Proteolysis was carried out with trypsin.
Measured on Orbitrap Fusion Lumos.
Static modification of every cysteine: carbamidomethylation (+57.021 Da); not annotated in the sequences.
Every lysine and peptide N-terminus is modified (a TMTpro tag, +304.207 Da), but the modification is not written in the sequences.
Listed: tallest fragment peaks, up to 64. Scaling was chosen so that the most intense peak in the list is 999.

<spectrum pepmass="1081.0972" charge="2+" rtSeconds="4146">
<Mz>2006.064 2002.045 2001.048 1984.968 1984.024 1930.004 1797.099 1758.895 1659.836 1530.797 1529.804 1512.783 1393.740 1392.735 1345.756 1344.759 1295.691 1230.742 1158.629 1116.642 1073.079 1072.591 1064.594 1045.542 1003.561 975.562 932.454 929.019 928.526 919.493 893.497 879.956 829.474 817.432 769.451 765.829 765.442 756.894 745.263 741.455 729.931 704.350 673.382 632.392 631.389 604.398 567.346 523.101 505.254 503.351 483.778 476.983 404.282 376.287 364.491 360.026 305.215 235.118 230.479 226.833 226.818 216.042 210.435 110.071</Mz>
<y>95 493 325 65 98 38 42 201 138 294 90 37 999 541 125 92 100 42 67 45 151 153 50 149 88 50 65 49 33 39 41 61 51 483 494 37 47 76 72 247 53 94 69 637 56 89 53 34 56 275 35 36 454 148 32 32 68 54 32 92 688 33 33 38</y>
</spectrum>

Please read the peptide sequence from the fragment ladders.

Precursor: m/z 1081.0972; charge: 2+; neutral mass: 2160.180 Da.

y series, C-terminal end first, starting from the mass of water plus a proton (19.018):
y? 505.254: +486.236 = unidentified residues
y? 704.350: +199.096 = possibly A + Q (order not shown)
y? 817.432: +113.082 = L/I
y? 932.454: +115.022 = D
y? 1045.542: +113.088 = L/I
y? 1158.629: +113.087 = L/I
y? 1295.691: +137.062 = H
y? 1392.735: +97.044 = P
y? 1529.804: +137.069 = H
Step from the final y ion to the whole peptide (MH+): 631.38 = unidentified residues

b ladder as read from the N-terminus, with a proton (1.007) as the base:
b1 404.282: +403.275 = V with the terminal +304.21
b2 503.351: +99.069 = V
b3 632.392: +129.041 = E
b4 769.451: +137.059 = H
b6 1003.561: +234.110 = possibly A + Y, or F + S, or H + P (order not shown)
b7 1116.642: +113.081 = L/I
b9 1344.759: +228.117 = possibly D + L/I, or E + V (order not shown)

The steps fix VVEHPHLLDL(199.096 Da)(486.236 Da), where a mass stands for residues that they leave open. Each L may be isoleucine.

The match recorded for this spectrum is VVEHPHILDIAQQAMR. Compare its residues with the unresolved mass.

- AQ: calculated 199.096, observed 199.096
- QAMR: calculated 486.237, observed 486.236
Total: 2160.180 Da calculated, 2160.180 Da from the precursor.

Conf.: 0.99
Fragment annotation: {"632.392": "b3", "1392.735": "y12", "769.451": "b4", "817.432": "y7", "404.282": "b1", "503.351": "b2", "741.455": "a4", "1072.591": "precursor-NH3^2+", "1045.542": "y9", "376.287": "a1", "1345.756": "b9 M+1", "1295.691": "y11", "704.350": "y6", "1344.759": "b9", "1529.804": "y13", "604.398": "a3", "1003.561": "b6", "756.894": "y13-NH3^2+", "305.215": "tag ion", "1158.629": "y10", "932.454": "y8", "505.254": "y4", "235.118": "int(HP)", "975.562": "a6", "1116.642": "b7", "110.071": "imm. H", "1512.783": "y13-NH3", "928.526": "b14^2+"}